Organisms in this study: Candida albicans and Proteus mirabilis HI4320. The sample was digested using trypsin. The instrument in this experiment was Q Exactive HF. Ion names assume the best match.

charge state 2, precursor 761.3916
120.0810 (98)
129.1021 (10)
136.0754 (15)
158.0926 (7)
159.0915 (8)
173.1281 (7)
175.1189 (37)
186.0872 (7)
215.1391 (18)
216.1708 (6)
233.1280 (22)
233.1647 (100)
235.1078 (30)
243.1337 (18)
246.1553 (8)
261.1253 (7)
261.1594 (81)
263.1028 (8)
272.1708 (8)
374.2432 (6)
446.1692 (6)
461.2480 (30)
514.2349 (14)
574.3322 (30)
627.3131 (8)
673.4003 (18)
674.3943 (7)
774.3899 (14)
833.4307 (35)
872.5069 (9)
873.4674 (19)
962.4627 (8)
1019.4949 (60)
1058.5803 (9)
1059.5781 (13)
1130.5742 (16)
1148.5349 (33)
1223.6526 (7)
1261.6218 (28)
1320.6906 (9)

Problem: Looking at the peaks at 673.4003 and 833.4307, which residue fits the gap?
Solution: The difference is 160.0304, which corresponds to cysteine (C) with carbamidomethylation, residue mass 160.0306.

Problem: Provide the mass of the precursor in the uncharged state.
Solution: Computed: 1520.769 Da. Method: (m/z − 1.00728) × 2.

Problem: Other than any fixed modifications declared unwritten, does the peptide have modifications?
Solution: Yes. On the peptide: carbamidomethylation on C7.

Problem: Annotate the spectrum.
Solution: {"y1+ +R": 175.1189, "y2+ +A": 246.1553, "y4+ +TN": 461.2480, "y5+ +I": 574.3322, "y6+ +V": 673.4003, "y7+ +C(+57.02)": 833.4307, "y8+ +E": 962.4627, "y9+ +G": 1019.4949, "y10+ +E": 1148.5349, "y11+ +L": 1261.6218, "b2+ +IF": 261.1594, "b3+ +L": 374.2432, "y1-NH3+": 158.0926, "a2+": 233.1647, "int(NA)": 186.0872, "int(IT)": 215.1391, "int(LE)": 243.1337, "int(GEC(+57.02)V)": 446.1692, "Imm-F": 120.0810}

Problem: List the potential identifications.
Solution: IFLEGEC(+57.02)VITNAR, 99%

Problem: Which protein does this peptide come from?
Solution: UDP-N-acetyl-D-mannosamine dehydrogenase (rffD, B4F1W0, Proteus mirabilis), residues 194 to 206.

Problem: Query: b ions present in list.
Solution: b2 and b3.